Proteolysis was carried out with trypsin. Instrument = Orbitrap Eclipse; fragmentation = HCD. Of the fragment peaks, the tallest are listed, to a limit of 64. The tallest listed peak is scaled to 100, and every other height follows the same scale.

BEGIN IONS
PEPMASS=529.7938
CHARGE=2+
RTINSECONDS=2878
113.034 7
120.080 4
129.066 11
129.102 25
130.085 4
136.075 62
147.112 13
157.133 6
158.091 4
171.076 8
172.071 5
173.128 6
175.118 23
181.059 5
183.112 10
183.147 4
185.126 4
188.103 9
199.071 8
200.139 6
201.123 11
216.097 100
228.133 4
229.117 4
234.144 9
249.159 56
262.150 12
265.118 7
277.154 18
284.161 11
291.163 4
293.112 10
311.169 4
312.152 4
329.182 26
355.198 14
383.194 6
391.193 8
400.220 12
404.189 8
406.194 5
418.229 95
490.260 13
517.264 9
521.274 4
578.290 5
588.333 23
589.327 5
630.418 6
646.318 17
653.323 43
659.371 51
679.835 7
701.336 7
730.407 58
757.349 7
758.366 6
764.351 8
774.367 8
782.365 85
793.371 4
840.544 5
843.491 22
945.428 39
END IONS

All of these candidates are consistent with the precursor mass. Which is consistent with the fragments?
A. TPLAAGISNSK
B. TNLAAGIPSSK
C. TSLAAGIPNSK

B - TNLAAGIPSSK.

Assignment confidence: 99%
Ions assigned: 216.097 is b2, 418.229 is y4, 730.407 is y8, 659.371 is y7, 329.182 is b3, 129.102 is y1-H2O, 588.333 is y6, 843.491 is y9, 355.198 is GIPS internal, 147.112 is y1, 400.220 is b4, 129.066 is AG internal, 234.144 is y2, 188.103 is a2, 199.071 is b2-NH3, 157.133 is LA-CO internal, 383.194 is b4-NH3, 200.139 is NL-CO internal, 130.085 is y1-NH3, 185.126 is LA internal, 228.133 is NL internal, 312.152 is b3-NH3, 311.169 is b3-H2O
Further peaks fit a co-eluting peptide: IYEYVESR, 2+, precursor 529.76. Ions: 175.118 is y1, 262.150 is y2, 277.154 is b2, 391.193 is y3, 406.194 is b3, 490.260 is y4, 653.323 is y5, 782.365 is y6, 945.428 is y7